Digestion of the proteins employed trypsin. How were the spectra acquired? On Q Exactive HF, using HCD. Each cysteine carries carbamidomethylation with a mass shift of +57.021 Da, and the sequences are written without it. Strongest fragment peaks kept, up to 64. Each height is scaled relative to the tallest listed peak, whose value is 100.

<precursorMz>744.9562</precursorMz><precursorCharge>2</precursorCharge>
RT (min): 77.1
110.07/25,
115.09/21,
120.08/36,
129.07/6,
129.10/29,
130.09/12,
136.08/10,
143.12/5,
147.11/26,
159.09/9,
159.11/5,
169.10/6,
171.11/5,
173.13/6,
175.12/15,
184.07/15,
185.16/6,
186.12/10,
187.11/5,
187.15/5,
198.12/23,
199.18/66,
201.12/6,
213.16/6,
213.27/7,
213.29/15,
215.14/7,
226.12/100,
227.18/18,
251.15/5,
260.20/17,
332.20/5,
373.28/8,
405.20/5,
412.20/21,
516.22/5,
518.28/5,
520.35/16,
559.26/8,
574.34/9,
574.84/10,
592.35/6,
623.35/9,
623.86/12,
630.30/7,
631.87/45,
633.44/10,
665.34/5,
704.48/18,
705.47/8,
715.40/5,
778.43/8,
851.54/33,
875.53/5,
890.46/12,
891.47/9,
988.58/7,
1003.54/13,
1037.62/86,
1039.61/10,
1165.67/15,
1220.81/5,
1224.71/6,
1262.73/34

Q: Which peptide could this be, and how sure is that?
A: IIPQWFALFLIK
Confidence: 99%

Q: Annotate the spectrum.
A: y1 (147.11), y2 (260.20), y3 (373.28), y4 (520.35), y5 (633.44), y6 (704.48), y7 (851.54), y8 (1037.62), y9 (1165.67), y10 (1262.73), y10^2 (631.87), b2 (227.18), y1-18 (129.10), y1-17 (130.09), y10-17^2 (623.35), a2 (199.18), internal-PQ-28 (198.12), internal-PQ (226.12), internal-FAL (332.20), internal-WFA (405.20), internal-PQW (412.20), internal-WFAL (518.28), internal-PQWFA (630.30), imm. F (120.08), imm. W (159.09), y10-17^2 13C (623.86)

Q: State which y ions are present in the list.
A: y1, y2, y3, y4, y5, y6, y7, y8, y9 and y10.

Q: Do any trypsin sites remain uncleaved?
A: Zero missed sites.